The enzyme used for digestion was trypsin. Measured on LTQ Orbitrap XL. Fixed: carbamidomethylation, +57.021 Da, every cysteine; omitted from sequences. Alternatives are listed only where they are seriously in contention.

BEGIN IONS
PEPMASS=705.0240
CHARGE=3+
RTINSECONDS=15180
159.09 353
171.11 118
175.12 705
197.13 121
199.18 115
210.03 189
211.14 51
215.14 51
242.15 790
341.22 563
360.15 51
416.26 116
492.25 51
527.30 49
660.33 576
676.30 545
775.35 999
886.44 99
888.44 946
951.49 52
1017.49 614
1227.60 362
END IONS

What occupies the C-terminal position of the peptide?
Residue: arginine (R).

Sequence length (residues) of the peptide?
Residue count: 17.

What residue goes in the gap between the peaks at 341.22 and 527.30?
The peaks are 186.08 apart, matching tryptophan (W) with residue mass 186.08.

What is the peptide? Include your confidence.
{"LQVWPFDPLELDEDQLR": 0.99}

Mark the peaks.
y6 = 775.35 | y7 = 888.44 | b2 = 242.15 | y1 = 175.12 | y8 = 1017.49 | y5 = 660.33 | b3 = 341.22 | y10 = 1227.60 | W immonium = 159.09 | y3 = 416.26 | b7 = 886.44 | internal PL = 211.14 | internal PFD = 360.15 | b4 = 527.30

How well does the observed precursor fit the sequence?
Theoretical m/z 705.0249; mass error -1.2 ppm.